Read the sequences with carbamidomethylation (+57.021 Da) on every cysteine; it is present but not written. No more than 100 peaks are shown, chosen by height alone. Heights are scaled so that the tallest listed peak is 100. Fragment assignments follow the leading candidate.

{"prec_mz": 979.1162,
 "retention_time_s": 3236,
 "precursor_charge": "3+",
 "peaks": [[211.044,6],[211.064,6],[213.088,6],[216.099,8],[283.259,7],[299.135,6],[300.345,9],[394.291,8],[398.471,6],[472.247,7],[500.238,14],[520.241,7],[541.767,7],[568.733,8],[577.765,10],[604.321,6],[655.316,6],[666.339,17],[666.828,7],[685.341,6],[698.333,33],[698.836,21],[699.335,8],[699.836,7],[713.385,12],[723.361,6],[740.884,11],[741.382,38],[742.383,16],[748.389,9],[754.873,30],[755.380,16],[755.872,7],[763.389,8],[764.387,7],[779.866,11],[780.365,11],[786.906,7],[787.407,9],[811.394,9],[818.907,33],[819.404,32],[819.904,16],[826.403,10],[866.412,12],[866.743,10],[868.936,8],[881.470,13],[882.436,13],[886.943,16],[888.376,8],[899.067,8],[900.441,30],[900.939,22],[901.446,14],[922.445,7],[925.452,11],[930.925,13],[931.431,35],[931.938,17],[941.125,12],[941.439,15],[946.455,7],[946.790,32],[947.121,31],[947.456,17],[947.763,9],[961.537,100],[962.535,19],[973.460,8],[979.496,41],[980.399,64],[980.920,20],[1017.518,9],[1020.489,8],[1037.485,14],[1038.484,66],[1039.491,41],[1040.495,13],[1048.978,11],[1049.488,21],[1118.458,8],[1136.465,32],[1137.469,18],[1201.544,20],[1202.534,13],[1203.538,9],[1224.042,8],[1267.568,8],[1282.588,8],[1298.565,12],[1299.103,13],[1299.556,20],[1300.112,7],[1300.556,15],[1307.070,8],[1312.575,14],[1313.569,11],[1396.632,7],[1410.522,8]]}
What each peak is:
ion	m/z
y2 +K[Label:2H(4)]K[Label:2H(4)]	283.26
y9	1136.47
y9(2+)	568.73
b6	604.32
b7 +H	741.38
b10(2+) +PPM[Oxidation]	541.77
b13(2+) +AQN	698.33
b14(2+) +L	754.87
b15(2+) +Q	818.91
b16(2+) +Y	900.44
y3-H2O	394.29
y7-H3PO4	826.40
y8-H3PO4	941.44
y9-H3PO4	1038.48
y9-H2O	1118.46
y10-H3PO4	1201.54
y18-H3PO4(2+)	1048.98
b7-H2O	723.36
a7	713.39
precursor-H3PO4(3+)	946.46
internal PQHH	500.24
b13(2+)+i	698.84
b13(2+)+2i	699.34
b13(2+)+3i	699.84
b7+i	742.38
b14(2+)+i	755.38
b15(2+)+i	819.40
b15(2+)+2i	819.90
b16(2+)+i	900.94
b16(2+)+2i	901.45
y9-H3PO4+i	1039.49
y9-H3PO4+2i	1040.50
y18-H3PO4(2+)+i	1049.49
y9+i	1137.47
Shortlist:
* AGIPQHHPPM[Oxidation]AQNLQYPDDS[Phospho]DDEK[Label:2H(4)]K[Label:2H(4)]	0.90
Modifications: oxidation on M10, phosphorylation on S20, a SILAC label on K24 and a SILAC label on K25; Elemental formula: C121H176[2H]8N35O46PS; Theoretical neutral mass: 2934.3095 Da; Intensity explained: 41%; Bond coverage: 8 of 24; Source protein: Nectin-1 (NECTIN1, Q15223); Protein positions: 403-427; Organism: Homo sapiens

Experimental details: Source organism: Homo sapiens. Recorded for this sample: strain: Jurkat (CD22BBz CAR clone) co-incubated with NALM6; material: cells; time: 15 min co-incubation; extract: phosphopeptides (TiO2 and Fe-NTA enrichment); fraction: high pH fraction 11. Proteolytic enzyme: trypsin. Instrument used: Q Exactive HF-X. Fragmentation used: HCD.